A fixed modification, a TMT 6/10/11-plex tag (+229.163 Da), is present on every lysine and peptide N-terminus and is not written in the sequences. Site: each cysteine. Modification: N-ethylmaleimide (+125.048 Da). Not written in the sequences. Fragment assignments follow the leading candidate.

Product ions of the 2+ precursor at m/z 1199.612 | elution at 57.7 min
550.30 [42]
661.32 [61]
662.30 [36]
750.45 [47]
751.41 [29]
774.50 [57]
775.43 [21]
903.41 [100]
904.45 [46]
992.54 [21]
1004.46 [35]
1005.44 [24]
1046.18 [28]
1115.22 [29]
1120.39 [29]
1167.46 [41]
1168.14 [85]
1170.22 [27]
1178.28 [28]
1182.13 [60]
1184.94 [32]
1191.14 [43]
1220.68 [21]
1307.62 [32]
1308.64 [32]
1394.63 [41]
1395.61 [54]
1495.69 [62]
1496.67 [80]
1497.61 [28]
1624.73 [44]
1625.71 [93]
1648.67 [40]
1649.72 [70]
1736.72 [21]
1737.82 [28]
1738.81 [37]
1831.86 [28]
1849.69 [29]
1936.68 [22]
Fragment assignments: y(3) (550.30); y(5) (750.45); y(7) (992.54); y(8) (1220.68); y(9) (1307.62); y(10) (1394.63); y(11) (1495.69); y(12) (1624.73); y(13) (1737.82); b(4) (661.32); b(5) (774.50); b(6) (903.41); b(7) (1004.46); b(12) (1648.67); b(14)-NH3 (1831.86); y(5) isotope (751.41); b(5) isotope (775.43); b(6) isotope (904.45); b(7) isotope (1005.44); y(9) isotope (1308.64)
Rank 1: SSQEIETSSCLESLSSK
P(correct): 99%
Next best: none in contention
Modified residues: only the fixed ones | Formula: C94[13C]8H170N22[15N]2O39S | Theoretical neutral mass: 2397.1987 Da | Protein match: Signal-induced proliferation-associated 1-like protein 1 (Sipa1l1, Q8C0T5) | Position in protein: 96-112 | Organism: Mus musculus | Measured neutral mass: 2397.209 Da | Residues the ladder does not order: S1-E4, L11-E12, S13-L14, S15-K17

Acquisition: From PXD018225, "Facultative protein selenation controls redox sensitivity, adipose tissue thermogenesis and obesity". The specimen is from Mus musculus. Cleavage enzyme: trypsin. Precursors were fragmented using CID; instrument: LTQ Orbitrap Velos. Fragments were measured at unit resolution, so match them within 0.5 m/z.